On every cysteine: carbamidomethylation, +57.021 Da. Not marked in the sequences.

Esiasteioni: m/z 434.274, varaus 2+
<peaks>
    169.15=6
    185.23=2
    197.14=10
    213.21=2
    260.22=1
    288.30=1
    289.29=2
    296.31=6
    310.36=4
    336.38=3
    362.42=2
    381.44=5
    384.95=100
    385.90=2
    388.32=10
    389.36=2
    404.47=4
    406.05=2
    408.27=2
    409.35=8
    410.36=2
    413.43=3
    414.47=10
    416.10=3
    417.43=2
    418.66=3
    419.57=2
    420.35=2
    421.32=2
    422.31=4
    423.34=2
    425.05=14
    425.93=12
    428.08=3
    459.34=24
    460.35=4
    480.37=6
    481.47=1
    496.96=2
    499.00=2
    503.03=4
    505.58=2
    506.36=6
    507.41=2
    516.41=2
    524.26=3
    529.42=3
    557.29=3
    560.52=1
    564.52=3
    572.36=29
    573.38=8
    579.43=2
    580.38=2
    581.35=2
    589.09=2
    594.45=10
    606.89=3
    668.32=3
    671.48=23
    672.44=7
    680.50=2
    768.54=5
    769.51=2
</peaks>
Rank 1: VPVLAVNR (prob. 99%)
Mods: none
Molecular formula: C39H70N12O10
Calculated monoisotopic mass: 866.5338 Da
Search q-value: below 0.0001
Precursor neutral mass: 866.533 Da
Order taken from the database: N7-R8
Fragment annotation: y2+ = 289.29, y3+ = 388.32, y4+ = 459.34, y5+ = 572.36, y6+ = 671.48, y6++ = 336.38, y7+ = 768.54, y7++ = 384.95, b2+ = 197.14, b3+ = 296.31, b4+ = 409.35, b5+ = 480.37, a2+ = 169.15, parent-H2O++ = 425.05, y3+ M+1 = 389.36, b4+ M+1 = 410.36, y4+ M+1 = 460.35, b5+ M+1 = 481.47, y5+ M+1 = 573.38, y6+ M+1 = 672.44, y7+ M+1 = 769.51

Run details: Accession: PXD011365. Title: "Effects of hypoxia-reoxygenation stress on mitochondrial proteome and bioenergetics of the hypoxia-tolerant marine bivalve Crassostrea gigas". This sample is of Magallana gigas origin. Sample details: material: gill mitochondria; extract: phosphoprotein-enriched mitochondrial proteins. The digest was prepared with trypsin. Low-resolution MS/MS; allow 0.5 m/z on fragment masses.